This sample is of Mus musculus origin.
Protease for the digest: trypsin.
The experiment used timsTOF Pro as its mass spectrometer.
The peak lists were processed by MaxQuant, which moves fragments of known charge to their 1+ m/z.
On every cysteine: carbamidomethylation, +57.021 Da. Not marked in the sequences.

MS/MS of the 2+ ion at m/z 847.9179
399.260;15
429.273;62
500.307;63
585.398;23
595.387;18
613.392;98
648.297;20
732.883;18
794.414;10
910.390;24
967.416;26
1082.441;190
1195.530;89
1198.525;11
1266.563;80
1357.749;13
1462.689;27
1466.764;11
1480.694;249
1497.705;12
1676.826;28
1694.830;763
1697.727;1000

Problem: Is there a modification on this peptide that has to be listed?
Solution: Yes, as follows: hydroxyisobutyrylation on K3.

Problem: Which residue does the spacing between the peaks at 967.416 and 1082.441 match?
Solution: Peak-to-peak difference 115.025; matches aspartate (D), residue mass 115.027.

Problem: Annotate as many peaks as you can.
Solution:
internal IK(hib)A: 399.260
b3: 429.273
b4: 500.307
a5: 585.398
b5-H2O: 595.387
b5: 613.392
y5: 648.297
y7: 910.390
y8: 967.416
y9: 1082.441
y10: 1195.530
y11: 1266.563
y12-H2O: 1462.689
y12: 1480.694
prec: 1694.830

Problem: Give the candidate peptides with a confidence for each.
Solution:
1. TIK(hib)ALDGDFTEENR (fairly high, 90%)

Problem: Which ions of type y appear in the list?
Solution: y5, y7, y8, y9, y10, y11 and y12.

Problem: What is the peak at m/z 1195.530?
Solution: Assignment for m/z 1195.530: y10, i.e. the last 10 residues (LDGDFTEENR), charge 1+.

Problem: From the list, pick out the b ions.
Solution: b3, b4 and b5.